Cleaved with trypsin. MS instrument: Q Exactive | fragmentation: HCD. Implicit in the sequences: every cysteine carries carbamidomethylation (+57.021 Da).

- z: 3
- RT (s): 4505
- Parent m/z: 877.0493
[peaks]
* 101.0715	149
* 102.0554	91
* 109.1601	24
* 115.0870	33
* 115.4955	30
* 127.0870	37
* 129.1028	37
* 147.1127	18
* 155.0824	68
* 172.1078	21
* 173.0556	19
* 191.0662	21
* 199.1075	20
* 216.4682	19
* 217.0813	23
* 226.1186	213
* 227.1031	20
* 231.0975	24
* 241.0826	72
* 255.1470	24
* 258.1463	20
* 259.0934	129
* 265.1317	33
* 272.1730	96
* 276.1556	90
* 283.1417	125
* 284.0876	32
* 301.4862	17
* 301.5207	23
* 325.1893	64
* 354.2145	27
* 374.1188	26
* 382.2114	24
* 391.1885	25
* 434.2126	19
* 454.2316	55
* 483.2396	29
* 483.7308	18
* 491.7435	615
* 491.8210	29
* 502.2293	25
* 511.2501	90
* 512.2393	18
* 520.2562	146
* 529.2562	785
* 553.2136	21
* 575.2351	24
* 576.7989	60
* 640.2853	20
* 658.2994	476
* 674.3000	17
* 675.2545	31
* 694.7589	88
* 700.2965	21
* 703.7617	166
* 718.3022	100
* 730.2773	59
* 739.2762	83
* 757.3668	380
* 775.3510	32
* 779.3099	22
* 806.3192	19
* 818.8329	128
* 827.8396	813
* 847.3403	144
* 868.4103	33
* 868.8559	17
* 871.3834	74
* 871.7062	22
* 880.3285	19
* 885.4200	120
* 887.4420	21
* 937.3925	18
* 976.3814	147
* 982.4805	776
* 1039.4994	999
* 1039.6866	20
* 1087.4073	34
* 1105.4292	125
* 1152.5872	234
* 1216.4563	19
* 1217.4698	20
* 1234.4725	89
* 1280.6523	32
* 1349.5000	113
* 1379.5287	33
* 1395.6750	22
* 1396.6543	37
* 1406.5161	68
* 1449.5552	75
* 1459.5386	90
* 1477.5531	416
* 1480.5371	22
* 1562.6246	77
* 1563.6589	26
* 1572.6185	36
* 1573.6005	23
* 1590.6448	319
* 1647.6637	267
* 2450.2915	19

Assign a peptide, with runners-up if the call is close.
ERSESEEEEEDGALGPQVEPCPR, 99%

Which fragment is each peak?
272.1730 [y2 +PR] | 529.2562 [y4 +PC] | 265.1317 [y4 2+] | 658.2994 [y5 +E] | 757.3668 [y6 +V] | 885.4200 [y7 +Q] | 982.4805 [y8 +P] | 491.7435 [y8 2+] | 1039.4994 [y9 +G] | 520.2562 [y9 2+] | 1152.5872 [y10 +L] | 576.7989 [y10 2+] | 1280.6523 [y12 +GA] | 1395.6750 [y13 +D] | 502.2293 [b4] | 718.3022 [b6 +SE] | 847.3403 [b7 +E] | 976.3814 [b8 +E] | 1105.4292 [b9 +E] | 553.2136 [b9 2+] | 1234.4725 [b10 +E] | 1349.5000 [b11 +D] | 675.2545 [b11 2+] | 1406.5161 [b12 +G] | 703.7617 [b12 2+] | 1477.5531 [b13 +A] | 739.2762 [b13 2+] | 1590.6448 [b14 +L] | 1647.6637 [b15 +G] | 255.1470 [y2-NH3] | 640.2853 [y5-H2O] | 868.4103 [y7-NH3] | 434.2126 [y7-H2O 2+] | 511.2501 [y9-H2O 2+] | 700.2965 [b6-H2O] | 1087.4073 [b9-H2O] | 1216.4563 [b10-H2O] | 694.7589 [b12-H2O 2+] | 1459.5386 [b13-H2O] | 730.2773 [b13-H2O 2+] | 1572.6185 [b14-H2O] | 1573.6005 [b14-NH3] | 102.0554 [a1] | 1449.5552 [a13] | 871.3834 [precursor-NH3 3+] | 127.0870 [int GP-CO] | 155.0824 [int GP] | 173.0556 [int DG] | 199.1075 [int EP-CO] | 217.0813 [int SE] | 226.1186 [int PQ] | 227.1031 [int EP] | 231.0975 [int EE-CO] | 241.0826 [int EE-H2O] | 259.0934 [int EE] | 283.1417 [int GPQ] | 325.1893 [int PQV] | 374.1188 [int EED] | 382.2114 [int GPQV] | 454.2316 [int PQVE] | 101.0715 [immonium Q] | 1217.4698 [b10-H2O 13C]

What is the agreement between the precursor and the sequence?
Calc. m/z 877.0488, error +0.6 ppm.

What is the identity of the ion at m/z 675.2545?
The ion b11 2+ gives the peak at m/z 675.2545; it corresponds to the first 11 residues (ERSESEEEEED), charge 2+.